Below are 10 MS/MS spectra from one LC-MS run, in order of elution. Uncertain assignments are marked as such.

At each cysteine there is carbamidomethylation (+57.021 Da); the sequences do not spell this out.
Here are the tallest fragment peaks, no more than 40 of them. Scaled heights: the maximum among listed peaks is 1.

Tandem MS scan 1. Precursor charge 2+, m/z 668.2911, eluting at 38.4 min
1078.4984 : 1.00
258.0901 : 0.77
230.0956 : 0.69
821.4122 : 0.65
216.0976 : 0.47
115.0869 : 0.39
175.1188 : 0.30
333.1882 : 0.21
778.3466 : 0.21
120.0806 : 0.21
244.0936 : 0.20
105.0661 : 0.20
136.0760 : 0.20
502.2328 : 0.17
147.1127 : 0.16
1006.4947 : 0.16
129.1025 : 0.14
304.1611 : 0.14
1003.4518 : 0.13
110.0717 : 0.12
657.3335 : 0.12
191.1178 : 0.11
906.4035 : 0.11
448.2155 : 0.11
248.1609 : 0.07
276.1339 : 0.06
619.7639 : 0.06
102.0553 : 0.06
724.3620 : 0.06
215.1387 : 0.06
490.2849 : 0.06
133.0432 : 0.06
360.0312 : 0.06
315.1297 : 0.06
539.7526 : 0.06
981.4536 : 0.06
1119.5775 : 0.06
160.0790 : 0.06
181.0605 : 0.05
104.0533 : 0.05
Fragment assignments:
| m/z | ion |
|---|---|
| 175.1188 | y1 |
| 333.1882 | y3 |
| 448.2155 | y4 |
| 724.3620 | y6 |
| 821.4122 | y7 |
| 981.4536 | y8 |
| 1078.4984 | y9 |
| 539.7526 | y9^2 |
| 619.7639 | y10^2 |
| 258.0901 | b2 |
| 230.0956 | a2 |
| 133.0432 | imm. C(cam) |
| 136.0760 | imm. Y |
ID: PCPCPYIDASR
Certainty: very high
Bonds covered: 8 of 10

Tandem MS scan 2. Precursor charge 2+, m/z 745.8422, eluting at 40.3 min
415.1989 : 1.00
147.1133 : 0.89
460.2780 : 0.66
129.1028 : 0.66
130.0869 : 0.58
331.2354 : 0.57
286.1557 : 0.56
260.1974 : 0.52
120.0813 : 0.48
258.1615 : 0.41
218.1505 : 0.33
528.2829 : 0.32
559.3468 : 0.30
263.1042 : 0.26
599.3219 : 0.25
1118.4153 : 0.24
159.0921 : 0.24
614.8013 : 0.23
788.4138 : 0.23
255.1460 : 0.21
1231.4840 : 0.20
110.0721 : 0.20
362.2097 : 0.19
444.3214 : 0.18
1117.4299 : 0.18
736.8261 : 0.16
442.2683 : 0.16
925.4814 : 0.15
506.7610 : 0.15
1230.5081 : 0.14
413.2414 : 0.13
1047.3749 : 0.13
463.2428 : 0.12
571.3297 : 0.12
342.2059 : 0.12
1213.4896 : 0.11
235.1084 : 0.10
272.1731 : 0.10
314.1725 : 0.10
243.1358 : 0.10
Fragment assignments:
| m/z | ion |
|---|---|
| 147.1133 | y1 |
| 260.1974 | y2 |
| 444.3214 | y4 |
| 559.3468 | y5 |
| 788.4138 | y7 |
| 925.4814 | y8 |
| 463.2428 | y8^2 |
| 506.7610 | y9^2 |
| 614.8013 | y11^2 |
| 263.1042 | b2 |
| 1047.3749 | b9 |
| 1118.4153 | b10 |
| 1231.4840 | b11 |
| 129.1028 | y1-18 |
| 130.0869 | y1-17 |
| 1213.4896 | b11-18 |
| 235.1084 | a2 |
| 413.2414 | int. DALL |
| 110.0721 | imm. H |
| 120.0813 | imm. F |
ID: FDTN[Deamidated]SHNDDALLK
Certainty: high
Bonds covered: 9 of 12

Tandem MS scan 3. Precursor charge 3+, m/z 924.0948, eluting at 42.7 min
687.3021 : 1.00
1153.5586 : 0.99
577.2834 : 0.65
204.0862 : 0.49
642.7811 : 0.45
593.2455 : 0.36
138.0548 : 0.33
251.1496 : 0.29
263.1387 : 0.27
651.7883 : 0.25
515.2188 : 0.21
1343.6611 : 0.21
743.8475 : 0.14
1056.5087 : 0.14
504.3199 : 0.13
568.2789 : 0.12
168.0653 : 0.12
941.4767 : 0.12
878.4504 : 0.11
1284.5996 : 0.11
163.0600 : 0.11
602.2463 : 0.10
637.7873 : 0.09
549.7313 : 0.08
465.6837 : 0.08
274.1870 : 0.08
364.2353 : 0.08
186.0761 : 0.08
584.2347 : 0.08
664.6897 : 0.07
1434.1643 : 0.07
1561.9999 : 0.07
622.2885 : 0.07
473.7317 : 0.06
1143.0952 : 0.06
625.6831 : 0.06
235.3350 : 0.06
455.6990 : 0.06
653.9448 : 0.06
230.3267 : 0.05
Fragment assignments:
| m/z | ion |
|---|---|
| 941.4767 | y9 |
| 1056.5087 | y10 |
| 1153.5586 | y11 |
| 577.2834 | y11^2 |
| 1284.5996 | y12 |
| 465.6837 | b8^2 |
| 515.2188 | b9^2 |
| 602.2463 | b11^2 |
| 651.7883 | b12^2 |
| 687.3021 | b13^2 |
| 743.8475 | b14^2 |
| 568.2789 | y11-18^2 |
| 549.7313 | b10-18^2 |
| 593.2455 | b11-18^2 |
| 642.7811 | b12-18^2 |
| 251.1496 | int. HI |
ID: TMHGHDHNVSSVAIMPN[Deamidated]GDHIVSASR
Certainty: low

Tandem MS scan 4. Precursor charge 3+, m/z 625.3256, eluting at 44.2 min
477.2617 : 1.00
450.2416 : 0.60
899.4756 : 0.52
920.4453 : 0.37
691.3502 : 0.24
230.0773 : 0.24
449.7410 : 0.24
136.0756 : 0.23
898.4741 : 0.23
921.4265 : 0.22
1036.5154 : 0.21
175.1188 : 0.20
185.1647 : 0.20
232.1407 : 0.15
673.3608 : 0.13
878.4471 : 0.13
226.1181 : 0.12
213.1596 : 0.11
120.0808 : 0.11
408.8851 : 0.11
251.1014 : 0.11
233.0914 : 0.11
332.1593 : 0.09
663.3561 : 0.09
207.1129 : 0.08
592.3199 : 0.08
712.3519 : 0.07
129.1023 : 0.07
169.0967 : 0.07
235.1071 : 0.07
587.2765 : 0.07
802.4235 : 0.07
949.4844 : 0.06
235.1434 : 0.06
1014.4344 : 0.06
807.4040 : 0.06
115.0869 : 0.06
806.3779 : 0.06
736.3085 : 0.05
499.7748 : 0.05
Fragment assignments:
| m/z | ion |
|---|---|
| 175.1188 | y1 |
| 232.1407 | y2 |
| 587.2765 | y5 |
| 477.2617 | y8^2 |
| 920.4453 | b8 |
| 712.3519 | y12-17^2 |
| 136.0756 | imm. Y |
ID: GYIVTDRDPLRPEEGR via the M+1 peak
Certainty: moderate

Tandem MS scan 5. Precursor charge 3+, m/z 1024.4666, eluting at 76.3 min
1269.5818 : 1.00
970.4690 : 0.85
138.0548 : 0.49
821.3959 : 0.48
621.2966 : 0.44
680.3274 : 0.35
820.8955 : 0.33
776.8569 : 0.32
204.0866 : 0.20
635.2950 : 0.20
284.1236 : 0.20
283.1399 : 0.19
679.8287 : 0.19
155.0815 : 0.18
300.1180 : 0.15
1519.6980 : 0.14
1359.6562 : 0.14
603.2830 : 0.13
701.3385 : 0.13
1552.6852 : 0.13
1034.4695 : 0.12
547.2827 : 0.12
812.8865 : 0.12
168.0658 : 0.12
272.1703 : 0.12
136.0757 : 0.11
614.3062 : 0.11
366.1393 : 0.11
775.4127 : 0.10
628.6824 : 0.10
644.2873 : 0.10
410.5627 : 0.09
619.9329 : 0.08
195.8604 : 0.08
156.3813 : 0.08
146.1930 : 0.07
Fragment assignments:
| m/z | ion |
|---|---|
| 272.1703 | y2 |
| 614.3062 | y6 |
| 701.3385 | y7 |
| 970.4690 | y10 |
| 1269.5818 | y13 |
| 635.2950 | y13^2 |
| 1552.6852 | y16 |
| 776.8569 | y16^2 |
| 155.0815 | b2 |
| 621.2966 | b8 |
| 1519.6980 | b17 |
| 603.2830 | b8-18 |
| 283.1399 | int. GPQ |
| 284.1236 | int. PGE |
| 300.1180 | int. GEP[Oxidation] |
ID: GPP[Oxidation]GPAGAP[Oxidation]GPQGFQGNPGEP[Oxidation]GEP[Oxidation]GVSGPMGPR
Certainty: very low

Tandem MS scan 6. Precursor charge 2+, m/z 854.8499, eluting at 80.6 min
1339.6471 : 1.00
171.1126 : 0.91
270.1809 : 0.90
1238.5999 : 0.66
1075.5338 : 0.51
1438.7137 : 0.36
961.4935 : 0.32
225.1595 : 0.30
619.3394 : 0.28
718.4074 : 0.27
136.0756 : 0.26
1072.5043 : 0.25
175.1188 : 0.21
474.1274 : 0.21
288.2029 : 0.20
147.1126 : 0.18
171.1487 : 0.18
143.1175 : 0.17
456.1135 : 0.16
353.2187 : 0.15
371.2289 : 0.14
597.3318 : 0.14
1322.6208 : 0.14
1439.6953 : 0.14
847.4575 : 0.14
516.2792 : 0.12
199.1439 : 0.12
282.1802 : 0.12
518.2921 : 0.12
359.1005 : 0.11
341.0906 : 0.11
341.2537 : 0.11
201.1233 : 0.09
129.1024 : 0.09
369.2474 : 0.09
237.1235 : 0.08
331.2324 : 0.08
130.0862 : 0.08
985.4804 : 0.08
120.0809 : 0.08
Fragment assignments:
| m/z | ion |
|---|---|
| 147.1126 | y1 |
| 331.2324 | y3 |
| 597.3318 | y5 |
| 985.4804 | y8 |
| 1072.5043 | y9 |
| 359.1005 | b3 |
| 474.1274 | b4 |
| 129.1024 | y1-18 |
| 130.0862 | y1-17 |
| 341.0906 | b3-18 |
| 456.1135 | b4-18 |
| 136.0756 | imm. Y |
ID: CN[Ammonia-loss]TDYSDCIHEAIK
Certainty: moderate

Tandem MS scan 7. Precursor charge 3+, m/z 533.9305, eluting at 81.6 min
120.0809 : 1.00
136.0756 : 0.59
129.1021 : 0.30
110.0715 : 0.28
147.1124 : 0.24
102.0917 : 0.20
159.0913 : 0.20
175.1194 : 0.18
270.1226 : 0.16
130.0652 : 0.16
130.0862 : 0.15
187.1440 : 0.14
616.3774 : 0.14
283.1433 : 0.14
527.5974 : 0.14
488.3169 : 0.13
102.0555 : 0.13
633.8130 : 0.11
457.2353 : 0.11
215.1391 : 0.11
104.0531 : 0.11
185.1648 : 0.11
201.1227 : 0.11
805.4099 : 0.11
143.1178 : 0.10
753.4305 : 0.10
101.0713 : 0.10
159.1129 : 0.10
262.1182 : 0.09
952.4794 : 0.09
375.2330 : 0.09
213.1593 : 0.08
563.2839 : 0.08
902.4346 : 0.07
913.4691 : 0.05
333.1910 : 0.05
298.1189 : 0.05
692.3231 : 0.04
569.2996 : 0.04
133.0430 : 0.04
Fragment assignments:
| m/z | ion |
|---|---|
| 175.1194 | y1 |
| 375.2330 | y3 |
| 488.3169 | y4 |
| 616.3774 | y5 |
| 753.4305 | y6 |
| 913.4691 | y7 |
| 457.2353 | y7^2 |
| 569.2996 | y9-18^2 |
| 633.8130 | y10-18^2 |
| 298.1189 | b2-17 |
| 101.0713 | a1 |
| 527.5974 | prec-18^3 |
| 102.0555 | imm. E |
| 110.0715 | imm. H |
| 133.0430 | imm. C(cam) |
| 159.0913 | imm. W |
ID: QWEELCHQLSLR via the M+1 peak
Certainty: very high
Bonds covered: 6 of 11

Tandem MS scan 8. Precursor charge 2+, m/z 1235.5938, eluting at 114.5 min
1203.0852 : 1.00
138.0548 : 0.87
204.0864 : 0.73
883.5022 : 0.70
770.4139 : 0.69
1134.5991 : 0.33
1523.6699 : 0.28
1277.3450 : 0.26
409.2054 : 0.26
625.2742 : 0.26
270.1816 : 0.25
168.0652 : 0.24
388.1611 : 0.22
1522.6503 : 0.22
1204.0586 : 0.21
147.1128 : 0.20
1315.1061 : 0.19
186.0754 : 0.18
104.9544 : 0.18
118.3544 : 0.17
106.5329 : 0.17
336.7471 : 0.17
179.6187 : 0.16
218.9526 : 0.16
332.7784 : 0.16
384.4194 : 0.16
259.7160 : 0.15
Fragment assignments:
| m/z | ion |
|---|---|
| 147.1128 | y1 |
| 409.2054 | y3 |
| 625.2742 | y5 |
| 270.1816 | b3 |
| 770.4139 | b7 |
| 883.5022 | b8 |
| 1134.5991 | b10 |
| 1203.0852 | prec-64^2 |
| 388.1611 | int. SHY |
ID: AVVLSHYIHNLSSEM[Oxidation]FSEFDK via the M+1 peak
Certainty: high
Bonds covered: 7 of 20

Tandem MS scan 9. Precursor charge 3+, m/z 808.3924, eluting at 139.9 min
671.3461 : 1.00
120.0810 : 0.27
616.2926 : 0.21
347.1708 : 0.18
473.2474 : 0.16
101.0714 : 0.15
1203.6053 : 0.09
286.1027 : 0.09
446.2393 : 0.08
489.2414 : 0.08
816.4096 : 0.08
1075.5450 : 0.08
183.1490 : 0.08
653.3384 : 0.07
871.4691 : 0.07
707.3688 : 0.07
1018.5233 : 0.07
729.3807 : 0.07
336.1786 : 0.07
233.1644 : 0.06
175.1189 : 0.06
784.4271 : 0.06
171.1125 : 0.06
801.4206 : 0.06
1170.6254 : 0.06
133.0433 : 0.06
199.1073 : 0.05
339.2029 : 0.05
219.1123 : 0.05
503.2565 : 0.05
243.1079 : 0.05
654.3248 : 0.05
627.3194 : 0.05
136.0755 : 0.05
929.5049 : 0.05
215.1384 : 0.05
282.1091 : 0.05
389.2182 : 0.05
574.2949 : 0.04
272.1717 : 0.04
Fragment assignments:
| m/z | ion |
|---|---|
| 175.1189 | y1 |
| 473.2474 | y4 |
| 574.2949 | y5 |
| 671.3461 | y6 |
| 336.1786 | y6^2 |
| 784.4271 | y7 |
| 871.4691 | y8 |
| 389.2182 | b3 |
| 503.2565 | b4 |
| 653.3384 | y6-18 |
| 654.3248 | y6-17 |
| 233.1644 | a2 |
| 171.1125 | int. PT-28 |
| 199.1073 | int. PT |
| 243.1079 | int. QN |
| 101.0714 | imm. Q |
| 120.0810 | imm. F |
| 133.0433 | imm. C(cam) |
ID: FLQNPQTSLCFSESIPTPSNR
Certainty: high
Bonds covered: 8 of 20
Cleavage: one end was not made by the enzyme

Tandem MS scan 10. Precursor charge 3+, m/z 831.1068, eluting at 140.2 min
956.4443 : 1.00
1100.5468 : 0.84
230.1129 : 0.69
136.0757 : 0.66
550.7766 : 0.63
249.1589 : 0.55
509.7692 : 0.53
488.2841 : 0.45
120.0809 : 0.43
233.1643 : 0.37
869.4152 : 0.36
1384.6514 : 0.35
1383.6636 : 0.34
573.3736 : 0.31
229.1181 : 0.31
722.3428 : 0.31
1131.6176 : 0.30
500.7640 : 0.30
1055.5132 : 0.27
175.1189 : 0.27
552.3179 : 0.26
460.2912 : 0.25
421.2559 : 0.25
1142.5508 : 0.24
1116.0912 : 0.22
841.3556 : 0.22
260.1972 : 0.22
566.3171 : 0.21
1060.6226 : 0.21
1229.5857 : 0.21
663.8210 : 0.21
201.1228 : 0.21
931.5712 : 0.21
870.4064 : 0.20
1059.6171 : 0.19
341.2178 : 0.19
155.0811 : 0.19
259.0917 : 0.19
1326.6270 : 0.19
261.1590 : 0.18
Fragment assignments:
| m/z | ion |
|---|---|
| 260.1972 | y2 |
| 1100.5468 | y10 |
| 550.7766 | y10^2 |
| 1116.0912 | y21^2 |
| 261.1590 | b2 |
| 233.1643 | a2 |
| 120.0809 | imm. F |
ID: IFPPSATLHLSNIPPSVSEEDLK
Certainty: low

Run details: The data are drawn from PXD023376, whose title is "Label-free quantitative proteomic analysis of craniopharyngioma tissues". Biological source: Homo sapiens. Recorded for this sample: material: tumor tissue; clinical group: adamantinomatous craniopharyngioma. The peptides come from proteins digested with trypsin. Mass spectrometer Q Exactive Plus, fragmentation HCD.